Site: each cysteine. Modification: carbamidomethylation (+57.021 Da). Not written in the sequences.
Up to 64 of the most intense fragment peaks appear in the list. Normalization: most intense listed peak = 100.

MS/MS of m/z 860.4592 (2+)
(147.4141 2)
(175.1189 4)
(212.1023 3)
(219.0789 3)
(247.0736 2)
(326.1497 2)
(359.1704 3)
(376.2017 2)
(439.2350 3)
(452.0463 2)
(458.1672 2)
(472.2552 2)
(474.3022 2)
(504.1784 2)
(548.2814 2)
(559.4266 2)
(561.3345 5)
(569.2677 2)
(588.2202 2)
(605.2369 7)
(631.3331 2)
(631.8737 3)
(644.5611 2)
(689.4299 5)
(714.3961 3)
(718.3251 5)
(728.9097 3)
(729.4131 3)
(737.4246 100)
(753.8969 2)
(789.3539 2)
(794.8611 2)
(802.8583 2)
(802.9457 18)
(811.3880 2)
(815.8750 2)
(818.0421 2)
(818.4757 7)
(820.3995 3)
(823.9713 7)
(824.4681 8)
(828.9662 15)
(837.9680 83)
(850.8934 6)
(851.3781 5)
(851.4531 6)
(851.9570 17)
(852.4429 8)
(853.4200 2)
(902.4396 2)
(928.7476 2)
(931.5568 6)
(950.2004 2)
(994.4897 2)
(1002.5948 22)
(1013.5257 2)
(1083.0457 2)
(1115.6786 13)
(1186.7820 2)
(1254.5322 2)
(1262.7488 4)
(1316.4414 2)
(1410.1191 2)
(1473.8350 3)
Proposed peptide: DMPNFIALEKSSVLR
ID confidence: 99%
Modifications: none; Elemental formula: C76H126N20O23S; Precursor mass error: +0.8 ppm; Observed mass: 1718.904 Da; Order taken from the database: P3-N4, S12-L14
Fragment annotation:
y1	175.12
int. PN	212.10
a2	219.08
b2	247.07
int. PNF	359.17
b4	458.17
int. PNFI	472.26
y4	474.30
y5	561.33
b5-NH3	588.22
b5	605.24
y11 2+	631.87
y6	689.43
b6	718.33
y13-NH3 2+	728.91
y13-NH3 2+ isotope	729.41
y13 2+	737.42
b7	789.35
y14 2+	802.95
y7	818.48
prec-H2O 2+	851.45
prec-NH3 2+	851.96
b8	902.44
y8	931.56
y9	1002.59
y10	1115.68
y11	1262.75
y13	1473.84

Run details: Experimental condition: run type: standard. The method of fragmentation was HCD. Source: synthetic peptides.